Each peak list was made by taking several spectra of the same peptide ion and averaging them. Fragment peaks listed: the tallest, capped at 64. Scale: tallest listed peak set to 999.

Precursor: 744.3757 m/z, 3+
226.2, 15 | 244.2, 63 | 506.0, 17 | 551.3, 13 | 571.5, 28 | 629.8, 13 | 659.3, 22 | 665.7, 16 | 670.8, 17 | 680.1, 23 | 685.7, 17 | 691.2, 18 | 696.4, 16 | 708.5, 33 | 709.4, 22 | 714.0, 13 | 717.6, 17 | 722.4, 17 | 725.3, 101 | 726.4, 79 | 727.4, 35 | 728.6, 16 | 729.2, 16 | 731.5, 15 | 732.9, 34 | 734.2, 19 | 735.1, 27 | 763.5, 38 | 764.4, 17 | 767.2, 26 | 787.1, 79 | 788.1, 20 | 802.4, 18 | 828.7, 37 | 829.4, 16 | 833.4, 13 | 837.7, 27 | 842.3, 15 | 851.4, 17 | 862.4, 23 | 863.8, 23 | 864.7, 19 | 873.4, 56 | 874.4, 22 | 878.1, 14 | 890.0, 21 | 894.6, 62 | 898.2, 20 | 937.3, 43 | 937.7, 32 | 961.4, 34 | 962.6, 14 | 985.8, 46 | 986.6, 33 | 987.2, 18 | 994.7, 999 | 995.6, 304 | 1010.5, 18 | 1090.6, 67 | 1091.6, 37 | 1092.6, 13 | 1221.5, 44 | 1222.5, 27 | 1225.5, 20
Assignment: Q[Gln->pyro-Glu]LVARPDVVEMHDVTAQDPK
Probability correct: 99%
Lower-ranked matches: none close
Modified residues: cyclisation to pyroglutamate on Q1
Formula: C96H155N27O32S
Bond coverage: 10 of 19
Fragment ions:
- 244.2: y2+
- 659.3: y6+
- 873.4: y8+
- 571.5: y10++
- 735.1: y13++
- 763.5: b7+
- 862.4: b8+
- 961.4: b9+
- 1090.6: b10+
- 1221.5: b11+
- 680.1: b12++
- 787.1: b14++
- 837.7: b15++
- 937.3: b17++
- 994.7: b18++
- 764.4: b7+ isotope
- 874.4: y8+ isotope
- 962.6: b9+ isotope
- 1091.6: b10+ isotope
- 1222.5: b11+ isotope

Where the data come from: The sample comes from Rattus norvegicus. Frag. method: CID. Low-resolution MS/MS; allow 0.5 m/z on fragment masses.